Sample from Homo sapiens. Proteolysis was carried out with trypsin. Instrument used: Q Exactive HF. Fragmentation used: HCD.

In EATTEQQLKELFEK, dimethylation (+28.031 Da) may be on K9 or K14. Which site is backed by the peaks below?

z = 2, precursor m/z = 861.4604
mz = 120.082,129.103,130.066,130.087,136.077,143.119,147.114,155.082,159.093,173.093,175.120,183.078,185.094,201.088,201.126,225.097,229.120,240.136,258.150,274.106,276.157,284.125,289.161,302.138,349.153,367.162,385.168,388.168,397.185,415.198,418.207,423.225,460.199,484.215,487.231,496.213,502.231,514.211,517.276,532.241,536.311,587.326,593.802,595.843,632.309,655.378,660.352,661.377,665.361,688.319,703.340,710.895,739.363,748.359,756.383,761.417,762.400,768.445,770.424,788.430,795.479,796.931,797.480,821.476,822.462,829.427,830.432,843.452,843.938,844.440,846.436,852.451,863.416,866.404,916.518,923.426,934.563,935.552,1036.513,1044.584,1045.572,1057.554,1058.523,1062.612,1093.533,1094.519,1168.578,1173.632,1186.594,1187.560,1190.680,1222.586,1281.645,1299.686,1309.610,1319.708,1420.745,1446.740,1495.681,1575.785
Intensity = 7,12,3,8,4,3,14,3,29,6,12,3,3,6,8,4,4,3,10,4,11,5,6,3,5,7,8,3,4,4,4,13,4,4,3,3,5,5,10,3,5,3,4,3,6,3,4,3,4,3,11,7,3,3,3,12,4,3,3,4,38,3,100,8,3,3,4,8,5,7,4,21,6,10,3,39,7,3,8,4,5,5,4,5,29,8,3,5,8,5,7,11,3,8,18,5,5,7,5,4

Supporting ion data: y1 at 147.114, y2 at 276.157 and y3 at 423.225. Fit: K9, not K14. K9 bears the modification, and the peptide is EATTEQQLK[Dimethyl]ELFEK.

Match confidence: 0.90
Labelled peaks:
mz,ion
147.114,y1 +K
276.157,y2 +E
423.225,y3 +F
536.311,y4 +L
665.361,y5 +E
821.476,y6 +K[Dimethyl]
934.563,y7 +L
1062.612,y8 +Q
1190.680,y9 +Q
595.843,y9^2
1319.708,y10 +E
660.352,y10^2
1420.745,y11 +T
710.895,y11^2
761.417,y12^2 +T
796.931,y13^2 +A
201.088,b2 +EA
302.138,b3 +T
1057.554,b9
1186.594,b10 +E
593.802,b10^2
1299.686,b11 +L
1446.740,b12 +F
1575.785,b13 +E
129.103,y1-H2O
130.087,y1-NH3
1045.572,y8-NH3
1173.632,y9-NH3
587.326,y9-NH3^2
788.430,y13-NH3^2
183.078,b2-H2O
284.125,b3-H2O
385.168,b4-H2O
514.211,b5-H2O
1168.578,b10-H2O
1281.645,b11-H2O
173.093,a2
852.451,parent-H2O^2
120.082,immonium F